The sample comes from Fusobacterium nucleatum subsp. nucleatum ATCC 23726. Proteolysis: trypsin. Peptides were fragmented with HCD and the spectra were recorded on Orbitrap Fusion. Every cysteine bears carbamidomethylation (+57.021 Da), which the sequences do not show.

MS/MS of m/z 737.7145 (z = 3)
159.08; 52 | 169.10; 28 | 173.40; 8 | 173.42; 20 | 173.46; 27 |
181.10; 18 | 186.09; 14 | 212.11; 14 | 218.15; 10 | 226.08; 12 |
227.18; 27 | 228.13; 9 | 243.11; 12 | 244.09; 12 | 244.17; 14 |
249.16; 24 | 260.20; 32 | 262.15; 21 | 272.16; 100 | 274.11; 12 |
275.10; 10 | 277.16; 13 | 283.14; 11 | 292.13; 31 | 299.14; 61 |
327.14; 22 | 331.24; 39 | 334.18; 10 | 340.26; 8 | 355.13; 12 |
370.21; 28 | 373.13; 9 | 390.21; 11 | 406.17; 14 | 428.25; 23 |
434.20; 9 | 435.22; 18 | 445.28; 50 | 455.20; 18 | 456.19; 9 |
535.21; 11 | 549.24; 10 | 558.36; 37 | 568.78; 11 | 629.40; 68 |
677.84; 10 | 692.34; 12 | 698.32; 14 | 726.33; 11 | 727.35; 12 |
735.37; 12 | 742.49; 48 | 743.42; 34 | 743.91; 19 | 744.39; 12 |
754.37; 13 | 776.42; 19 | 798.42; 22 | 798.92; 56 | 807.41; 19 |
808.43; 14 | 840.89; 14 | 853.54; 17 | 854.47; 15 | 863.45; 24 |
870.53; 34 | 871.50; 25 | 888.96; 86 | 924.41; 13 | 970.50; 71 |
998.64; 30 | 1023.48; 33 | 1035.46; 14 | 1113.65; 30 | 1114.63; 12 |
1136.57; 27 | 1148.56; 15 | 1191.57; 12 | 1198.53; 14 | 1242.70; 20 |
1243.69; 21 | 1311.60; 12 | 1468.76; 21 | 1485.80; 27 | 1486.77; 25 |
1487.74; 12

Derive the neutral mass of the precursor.
Evaluating 3 × (m/z − 1.00728) gives 2210.122 Da.

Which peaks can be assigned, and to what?
260.20: y2, 331.24: y3, 445.28: y4, 558.36: y5, 629.40: y6, 742.49: y7, 870.53: y8, 998.64: y9, 1113.65: y10, 1242.70: y11, 1485.80: y13, 807.41: y14++, 888.96: y15++, 970.50: y16++, 159.08: b2, 272.16: b3, 435.22: b4, 726.33: b6, 428.25: y4-NH3, 1468.76: y13-NH3, 798.42: y14-H2O++, 798.92: y14-NH3++, 244.17: a3, 186.09: int(NA), 228.13: int(LN), 292.13: int(YQ), 327.14: int(YY), 334.18: int(GIY), 370.21: int(ALNA), 406.17: int(YQN), 535.21: int(YQNE)

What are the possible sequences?
- TGIYYQNEEDKQIALNAIK, probability 0.99

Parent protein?
Multifunctional fusion protein (msrB, D5RDT2), residues 276 to 294.

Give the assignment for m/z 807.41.
You are looking at y14++ at m/z 807.41, which corresponds to the last 14 residues (QNEEDKQIALNAIK), charge 2+.

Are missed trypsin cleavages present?
Number missed: 1, directly after K11.